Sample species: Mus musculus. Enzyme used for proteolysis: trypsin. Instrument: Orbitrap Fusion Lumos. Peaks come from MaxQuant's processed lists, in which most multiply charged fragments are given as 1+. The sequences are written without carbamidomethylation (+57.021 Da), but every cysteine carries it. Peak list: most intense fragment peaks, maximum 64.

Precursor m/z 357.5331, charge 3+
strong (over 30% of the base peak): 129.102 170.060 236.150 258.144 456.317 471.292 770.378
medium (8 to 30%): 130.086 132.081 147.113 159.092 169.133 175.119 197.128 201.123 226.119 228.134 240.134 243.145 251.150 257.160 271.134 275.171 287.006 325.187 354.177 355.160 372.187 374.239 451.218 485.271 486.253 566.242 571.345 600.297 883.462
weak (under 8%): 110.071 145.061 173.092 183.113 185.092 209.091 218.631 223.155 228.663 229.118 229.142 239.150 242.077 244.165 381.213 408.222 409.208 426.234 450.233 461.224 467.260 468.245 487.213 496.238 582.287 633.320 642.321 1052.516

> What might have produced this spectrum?
NKELDPVQK, probability 0.99

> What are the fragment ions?
147.113 -> y1 | 275.171 -> y2 | 374.239 -> y3 | 471.292 -> y4 | 236.150 -> y4++ | 243.145 -> b2 | 372.187 -> b3 | 485.271 -> b4 | 600.297 -> b5 | 129.102 -> y1-H2O | 130.086 -> y1-NH3 | 257.160 -> y2-H2O | 258.144 -> y2-NH3 | 226.119 -> b2-NH3 | 354.177 -> b3-H2O | 355.160 -> b3-NH3 | 467.260 -> b4-H2O | 468.245 -> b4-NH3 | 582.287 -> b5-H2O | 169.133 -> int. PV-CO | 197.128 -> int. PV | 201.123 -> int. LD-CO | 228.134 -> int. VQ | 229.118 -> int. LD | 325.187 -> int. PVQ | 486.253 -> int. KELD

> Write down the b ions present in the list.
b2, b3, b4 and b5.

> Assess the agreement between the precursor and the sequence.
Since the calculated m/z is 357.5329, the error works out to +0.6 ppm.

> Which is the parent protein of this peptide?
ATP synthase peripheral stalk subunit F6, mitochondrial (Atp5pf, P97450), residues 33 to 41 (shared; other genes: 1).